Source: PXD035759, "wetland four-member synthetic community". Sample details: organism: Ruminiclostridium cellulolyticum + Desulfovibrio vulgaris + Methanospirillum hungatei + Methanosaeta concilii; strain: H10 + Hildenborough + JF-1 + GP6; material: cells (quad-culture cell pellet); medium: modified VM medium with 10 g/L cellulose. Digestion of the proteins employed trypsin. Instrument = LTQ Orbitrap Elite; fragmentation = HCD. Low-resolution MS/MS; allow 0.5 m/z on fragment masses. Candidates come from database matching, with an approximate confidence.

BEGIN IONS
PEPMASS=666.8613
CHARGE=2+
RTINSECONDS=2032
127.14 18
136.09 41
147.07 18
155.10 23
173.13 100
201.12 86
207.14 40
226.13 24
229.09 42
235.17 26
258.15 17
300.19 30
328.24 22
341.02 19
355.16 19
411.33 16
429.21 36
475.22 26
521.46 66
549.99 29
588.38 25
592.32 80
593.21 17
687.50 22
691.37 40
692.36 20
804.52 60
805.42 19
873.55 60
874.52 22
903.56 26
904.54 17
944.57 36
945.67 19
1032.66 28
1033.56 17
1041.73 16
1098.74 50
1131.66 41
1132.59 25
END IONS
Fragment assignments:
- 147.07: y1
- 207.14: a2
- 235.17: b2
- 258.15: y2-NH3
- 475.22: y4
- 521.46: y10++
- 549.99: y11++
- 588.38: y5
- 687.50: y6
- 873.55: y8
- 874.52: y8 isotope
- 944.57: y9
- 945.67: y9 isotope
- 1041.73: y10
- 1098.74: y11
Call: YAGPAGEVLSLQK (prob. 0.99)
Formula: C60H97N15O19
Backbone bonds with an ion: 8 of 12
Source protein: Peptidase S74 domain-containing protein (Ccel_1515, B8I241)
Taxon: Ruminiclostridium cellulolyticum